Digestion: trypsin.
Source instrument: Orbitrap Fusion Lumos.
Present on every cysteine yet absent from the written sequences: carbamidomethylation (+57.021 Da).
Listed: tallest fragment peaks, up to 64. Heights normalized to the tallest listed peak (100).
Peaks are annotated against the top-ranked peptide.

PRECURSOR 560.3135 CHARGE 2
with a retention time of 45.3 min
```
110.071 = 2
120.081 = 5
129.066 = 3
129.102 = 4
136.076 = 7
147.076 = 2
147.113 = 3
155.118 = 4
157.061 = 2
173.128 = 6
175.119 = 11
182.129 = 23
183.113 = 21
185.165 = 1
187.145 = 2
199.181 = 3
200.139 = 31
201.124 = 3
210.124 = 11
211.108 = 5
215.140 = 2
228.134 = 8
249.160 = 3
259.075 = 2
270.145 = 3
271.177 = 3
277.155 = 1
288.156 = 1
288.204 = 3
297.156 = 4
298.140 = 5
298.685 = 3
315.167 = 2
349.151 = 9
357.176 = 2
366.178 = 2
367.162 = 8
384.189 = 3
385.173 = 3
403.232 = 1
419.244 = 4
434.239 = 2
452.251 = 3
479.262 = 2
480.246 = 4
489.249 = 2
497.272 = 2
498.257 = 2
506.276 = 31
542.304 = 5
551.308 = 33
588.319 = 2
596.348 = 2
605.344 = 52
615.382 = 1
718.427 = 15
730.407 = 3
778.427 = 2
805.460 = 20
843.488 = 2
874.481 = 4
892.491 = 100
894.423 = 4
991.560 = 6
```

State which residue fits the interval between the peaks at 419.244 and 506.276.
The step is 87.032; serine (S) has residue mass 87.032 and matches it.

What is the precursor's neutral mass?
1118.612 Da, found by subtracting 1.00728 from the m/z and multiplying the difference by 2.

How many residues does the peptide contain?
10 residues in total.

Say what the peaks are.
y(8)+ = 892.491; y(5)+ = 605.344; precursor-H2O++ = 551.308; a(2)+ = 200.139; y(4)+ = 506.276; internal SI-H2O = 183.113; y(7)+ = 805.460; y(6)+ = 718.427; y(1)+ = 175.119; b(2)-H2O+ = 210.124; b(2)+ = 228.134; y(9)+ = 991.560; internal SI-CO = 173.128; b(3)-NH3+ = 298.140; b(2)-NH3+ = 211.108; y(8)-H2O+ = 874.481; y(3)+ = 419.244; b(3)-H2O+ = 297.156; b(4)-NH3+ = 385.173; y(2)+ = 288.204; internal SSI-H2O = 270.145; y(2)-NH3+ = 271.177; internal SI = 201.124; b(4)-H2O+ = 384.189; y(4)-NH3+ = 489.249; b(5)-H2O+ = 497.272; b(3)+ = 315.167; y(5)-NH3+ = 588.319; b(5)-NH3+ = 498.257; internal SSI = 288.156; y(7)++ = 403.232

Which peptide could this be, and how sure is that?
1. QVSSIVSMLR (very high, 99%)

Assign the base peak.
m/z 892.491 is assigned as y(8)+, that is, the last 8 residues (SSIVSMLR), charge 1+.